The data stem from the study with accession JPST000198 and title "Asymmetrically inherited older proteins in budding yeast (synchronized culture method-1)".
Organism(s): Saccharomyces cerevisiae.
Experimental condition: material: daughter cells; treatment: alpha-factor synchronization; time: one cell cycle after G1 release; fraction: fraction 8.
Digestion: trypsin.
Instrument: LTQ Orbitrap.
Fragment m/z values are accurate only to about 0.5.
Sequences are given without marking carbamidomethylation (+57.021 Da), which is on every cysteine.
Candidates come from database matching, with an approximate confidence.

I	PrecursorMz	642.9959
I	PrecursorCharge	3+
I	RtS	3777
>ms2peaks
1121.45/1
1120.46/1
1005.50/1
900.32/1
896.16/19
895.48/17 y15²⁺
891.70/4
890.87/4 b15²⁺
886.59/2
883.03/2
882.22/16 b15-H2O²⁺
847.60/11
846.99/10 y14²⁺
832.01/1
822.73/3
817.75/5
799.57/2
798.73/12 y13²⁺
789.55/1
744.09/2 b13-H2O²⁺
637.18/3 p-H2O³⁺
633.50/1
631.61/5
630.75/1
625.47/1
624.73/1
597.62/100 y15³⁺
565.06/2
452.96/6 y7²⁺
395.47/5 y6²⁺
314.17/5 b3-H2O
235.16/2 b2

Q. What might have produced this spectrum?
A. HPPSFISQEDRPIFEK [0.99]

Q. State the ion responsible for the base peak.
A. The ion at m/z 597.62 is y15³⁺, corresponding to the last 15 residues (PPSFISQEDRPIFEK), charge 3+.

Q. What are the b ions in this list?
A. b2 and b15.

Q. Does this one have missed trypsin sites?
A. None.

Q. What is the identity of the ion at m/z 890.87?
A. It is b15²⁺ at m/z 890.87: the first 15 residues (HPPSFISQEDRPIFE), charge 2+.